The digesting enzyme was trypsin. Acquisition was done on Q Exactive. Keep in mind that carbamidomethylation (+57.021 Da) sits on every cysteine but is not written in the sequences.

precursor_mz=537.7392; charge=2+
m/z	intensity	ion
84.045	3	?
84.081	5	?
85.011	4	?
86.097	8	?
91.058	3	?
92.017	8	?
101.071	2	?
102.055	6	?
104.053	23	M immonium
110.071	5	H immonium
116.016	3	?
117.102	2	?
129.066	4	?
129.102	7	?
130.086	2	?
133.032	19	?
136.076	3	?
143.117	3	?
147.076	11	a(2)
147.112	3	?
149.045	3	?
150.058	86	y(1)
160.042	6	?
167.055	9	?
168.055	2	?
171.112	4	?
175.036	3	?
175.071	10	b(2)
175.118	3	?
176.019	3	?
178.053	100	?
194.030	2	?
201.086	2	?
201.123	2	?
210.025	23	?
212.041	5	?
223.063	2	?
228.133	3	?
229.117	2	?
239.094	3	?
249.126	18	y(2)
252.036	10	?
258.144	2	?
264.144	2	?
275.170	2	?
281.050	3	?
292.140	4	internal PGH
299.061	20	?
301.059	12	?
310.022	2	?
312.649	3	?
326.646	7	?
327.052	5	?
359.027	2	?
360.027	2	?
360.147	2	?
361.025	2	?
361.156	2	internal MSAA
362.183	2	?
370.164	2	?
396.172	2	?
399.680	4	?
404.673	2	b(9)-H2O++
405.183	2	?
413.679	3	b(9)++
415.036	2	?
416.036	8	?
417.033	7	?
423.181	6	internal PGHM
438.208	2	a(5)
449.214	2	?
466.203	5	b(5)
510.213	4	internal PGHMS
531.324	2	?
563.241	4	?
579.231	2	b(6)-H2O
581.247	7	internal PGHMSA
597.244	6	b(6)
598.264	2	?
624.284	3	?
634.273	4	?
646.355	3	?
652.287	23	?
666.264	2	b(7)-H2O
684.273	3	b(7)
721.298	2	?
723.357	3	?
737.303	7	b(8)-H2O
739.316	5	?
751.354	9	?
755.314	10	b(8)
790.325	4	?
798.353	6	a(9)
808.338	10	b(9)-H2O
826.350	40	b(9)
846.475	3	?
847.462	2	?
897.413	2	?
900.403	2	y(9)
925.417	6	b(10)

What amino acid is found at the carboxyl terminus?
M (methionine).

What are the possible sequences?
SSPGHMSAAVM
Probability correct: 0.99

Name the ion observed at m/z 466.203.
m/z 466.203 is assigned as b(5), that is, the first 5 residues (SSPGH), charge 1+.

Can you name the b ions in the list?
b2, b5, b6, b7, b8, b9 and b10.

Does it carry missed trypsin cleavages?
Zero missed sites.